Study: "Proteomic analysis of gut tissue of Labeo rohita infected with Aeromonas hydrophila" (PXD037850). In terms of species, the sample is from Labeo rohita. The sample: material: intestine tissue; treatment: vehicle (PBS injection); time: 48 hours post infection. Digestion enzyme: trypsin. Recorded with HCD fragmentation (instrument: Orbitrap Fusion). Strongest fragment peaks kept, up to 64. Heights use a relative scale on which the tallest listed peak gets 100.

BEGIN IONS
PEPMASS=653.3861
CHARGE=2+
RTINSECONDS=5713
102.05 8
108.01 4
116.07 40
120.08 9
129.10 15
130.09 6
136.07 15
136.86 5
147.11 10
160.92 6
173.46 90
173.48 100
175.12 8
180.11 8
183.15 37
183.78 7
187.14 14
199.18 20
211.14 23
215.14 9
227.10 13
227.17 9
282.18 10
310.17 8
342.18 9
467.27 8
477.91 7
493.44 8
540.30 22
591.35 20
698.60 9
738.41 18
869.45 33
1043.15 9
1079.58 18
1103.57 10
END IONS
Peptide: ILPIMFPALYK, 0.99
Modifications: none
Matched intensity: 34%
Bond coverage: 6 of 10
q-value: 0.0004
Precursor neutral mass: 1304.758 Da
Stretches of unproven order: P3-I4, P7-L9
Peaks accounted for: 869.45 y7 | 540.30 y9^2+ | 199.18 a2 | 591.35 y5 | 1079.58 y9 | 738.41 y6 | 136.07 immonium Y | 129.10 y1-18 | 282.18 int. PAL | 147.11 y1 | 342.18 int. PIM | 227.17 b2 | 120.08 immonium F | 310.17 y2 | 130.09 y1-17